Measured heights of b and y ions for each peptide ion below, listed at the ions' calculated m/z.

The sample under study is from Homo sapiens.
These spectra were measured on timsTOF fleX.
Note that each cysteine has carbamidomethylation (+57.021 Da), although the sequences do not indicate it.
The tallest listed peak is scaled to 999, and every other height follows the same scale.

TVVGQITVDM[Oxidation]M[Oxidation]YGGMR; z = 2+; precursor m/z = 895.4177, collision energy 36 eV
300.192  602 = b3+
357.213  638 = b4+
485.272  445 = b5+
598.356  686 = b6+
699.404  975 = b7+
730.301  493 = y6+
798.472  806 = b8+
992.363  999 = y8+
1091.432  457 = y9+
1192.479  241 = y10+
1433.622  108 = y12+
1615.716  108 = b15+

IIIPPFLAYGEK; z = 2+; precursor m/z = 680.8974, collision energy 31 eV
227.175  221 = b2+
340.259  221 = b3+
437.312  62 = b4+
496.240  211 = y4+
567.277  118 = y5+
680.361  190 = y6+
794.517  46 = b7+
827.430  319 = y7+
924.483  201 = y8+
1021.535  999 = y9+
1134.619  190 = y10+
1247.703  124 = y11+

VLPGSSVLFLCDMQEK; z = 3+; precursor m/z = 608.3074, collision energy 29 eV
404.214  519 = y3+
405.660  856 = y6++
535.254  661 = y4+
541.298  739 = b6+
640.366  999 = b7+
805.881  454 = y14++
810.312  726 = y6+
923.396  389 = y7+
1070.464  117 = y8+

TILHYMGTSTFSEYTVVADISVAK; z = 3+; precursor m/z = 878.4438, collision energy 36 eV
517.334  290 = y5+
626.805  546 = b11++
632.361  500 = y6+
670.321  895 = b12++
703.398  871 = y7+
734.842  999 = b13++
759.386  604 = b6+
802.467  418 = y8+
816.407  267 = b7+
866.898  534 = b15++
901.535  976 = y9+
917.455  546 = b8+
965.966  662 = b17++
1002.583  476 = y10+
1165.646  244 = y11+

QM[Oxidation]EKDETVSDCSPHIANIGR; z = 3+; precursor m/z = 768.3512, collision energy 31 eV
439.254  999 = y8++
530.305  295 = y5+
533.239  363 = b4+
562.785  840 = y10++
643.389  272 = y6+
663.815  738 = y12++
780.448  307 = y7+
877.500  284 = y8+
878.356  942 = b7+
1014.476  477 = y18++
1339.514  284 = b11+
1426.546  148 = b12+